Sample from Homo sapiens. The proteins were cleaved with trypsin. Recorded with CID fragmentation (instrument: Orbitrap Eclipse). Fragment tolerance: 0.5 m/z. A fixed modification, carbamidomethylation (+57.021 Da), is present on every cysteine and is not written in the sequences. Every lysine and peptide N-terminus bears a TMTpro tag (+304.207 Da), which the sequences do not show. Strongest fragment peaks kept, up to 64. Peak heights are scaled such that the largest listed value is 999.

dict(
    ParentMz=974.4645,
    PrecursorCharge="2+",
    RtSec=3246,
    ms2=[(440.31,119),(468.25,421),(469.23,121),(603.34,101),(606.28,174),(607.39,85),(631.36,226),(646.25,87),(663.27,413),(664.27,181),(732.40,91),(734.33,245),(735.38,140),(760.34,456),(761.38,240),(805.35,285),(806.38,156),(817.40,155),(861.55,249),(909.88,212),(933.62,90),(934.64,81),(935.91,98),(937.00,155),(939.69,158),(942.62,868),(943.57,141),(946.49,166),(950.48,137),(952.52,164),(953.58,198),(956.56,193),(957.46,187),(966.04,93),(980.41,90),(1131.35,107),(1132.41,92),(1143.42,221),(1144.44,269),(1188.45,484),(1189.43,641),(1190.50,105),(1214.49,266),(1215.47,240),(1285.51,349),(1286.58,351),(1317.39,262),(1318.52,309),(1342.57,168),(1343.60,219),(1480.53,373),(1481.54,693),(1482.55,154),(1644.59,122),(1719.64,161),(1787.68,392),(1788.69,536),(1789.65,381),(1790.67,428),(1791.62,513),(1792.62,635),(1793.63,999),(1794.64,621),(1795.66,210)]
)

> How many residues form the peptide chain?
Residues: 15.

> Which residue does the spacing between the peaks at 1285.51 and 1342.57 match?
A difference of 57.06 is observed; it matches glycine (G), residue mass 57.02.

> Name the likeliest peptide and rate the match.
YYEGYYAAGPGYGGR (prob. 99%)

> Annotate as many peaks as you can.
440.31 → a1
468.25 → b1
469.23 → b1 isotope
603.34 → a2
606.28 → y6
607.39 → y6 isotope
631.36 → b2
646.25 → y7-NH3
663.27 → y7
664.27 → y7 isotope
732.40 → a3
734.33 → y8
735.38 → y8 isotope
760.34 → b3
761.38 → b3 isotope
805.35 → y9
806.38 → y9 isotope
817.40 → b4
980.41 → b5
1131.35 → y11
1132.41 → y11 isotope
1143.42 → b6
1188.45 → y12
1214.49 → b7
1215.47 → b7 isotope
1285.51 → b8
1286.58 → b8 isotope
1317.39 → y13
1342.57 → b9
1480.53 → y14

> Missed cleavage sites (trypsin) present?
None present.

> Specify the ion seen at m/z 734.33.
The ion observed at m/z 734.33 is y8. It represents the last 8 residues (AGPGYGGR), charge 1+.

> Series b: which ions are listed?
b1, b2, b3, b4, b5, b6, b7, b8 and b9.

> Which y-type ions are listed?
y6, y7, y8, y9, y11, y12, y13 and y14.